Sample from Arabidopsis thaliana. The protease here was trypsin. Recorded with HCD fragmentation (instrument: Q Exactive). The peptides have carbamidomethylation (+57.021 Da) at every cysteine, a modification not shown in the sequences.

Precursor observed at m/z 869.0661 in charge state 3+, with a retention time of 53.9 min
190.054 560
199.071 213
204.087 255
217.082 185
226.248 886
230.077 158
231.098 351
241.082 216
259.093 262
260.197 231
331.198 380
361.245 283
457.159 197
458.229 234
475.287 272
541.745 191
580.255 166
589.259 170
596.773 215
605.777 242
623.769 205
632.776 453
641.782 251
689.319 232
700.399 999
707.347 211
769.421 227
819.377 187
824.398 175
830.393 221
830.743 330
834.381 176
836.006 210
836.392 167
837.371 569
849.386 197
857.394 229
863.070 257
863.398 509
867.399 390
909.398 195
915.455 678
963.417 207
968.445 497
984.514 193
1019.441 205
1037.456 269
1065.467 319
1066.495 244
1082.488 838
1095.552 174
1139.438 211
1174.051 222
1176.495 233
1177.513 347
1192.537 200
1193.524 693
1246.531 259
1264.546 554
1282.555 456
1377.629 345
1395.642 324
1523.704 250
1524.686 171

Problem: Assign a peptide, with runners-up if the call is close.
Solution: EESEPSHIQSASIQNTS(ph)PQNTLK 99%

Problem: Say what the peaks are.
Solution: 260.197 is y2 +LK | 361.245 is y3 +T | 475.287 is y4 +N | 700.399 is y6 +PQ | 867.399 is y7 +S(ph) | 968.445 is y8 +T | 1082.488 is y9 +N | 541.745 is y9(2+) | 605.777 is y10(2+) +Q | 1174.051 is y21(2+) | 259.093 is b2 +EE | 909.398 is b8 | 1037.456 is b9 +Q | 1282.555 is b12 +SAS | 641.782 is b12(2+) | 1395.642 is b13 +I | 1523.704 is b14 +Q | 819.377 is b15(2+) +N | 769.421 is y7-H3PO4 | 849.386 is y7-H2O | 984.514 is y9-H3PO4 | 1065.467 is y9-NH3 | 1192.537 is y10-H2O | 1193.524 is y10-NH3 | 596.773 is y10-H2O(2+) | 241.082 is b2-H2O | 457.159 is b4-H2O | 1019.441 is b9-H2O | 1177.513 is b11-H2O | 589.259 is b11-H2O(2+) | 1264.546 is b12-H2O | 632.776 is b12-H2O(2+) | 1377.629 is b13-H2O | 689.319 is b13-H2O(2+) | 231.098 is a2 | 863.070 is prec-H2O(3+) | 199.071 is internal ES-H2O | 217.082 is internal ES | 863.398 is prec-H2O(3+) 13C

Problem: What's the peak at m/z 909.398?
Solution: m/z 909.398 is labelled b8, which refers to the first 8 residues (EESEPSHI), charge 1+.

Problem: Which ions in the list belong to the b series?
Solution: b2, b8, b9, b12, b13, b14 and b15.

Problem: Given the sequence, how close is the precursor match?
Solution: Theory gives m/z 869.0641; the error is then +2.3 ppm.

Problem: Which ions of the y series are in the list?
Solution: y2, y3, y4, y6, y7, y8, y9, y10 and y21.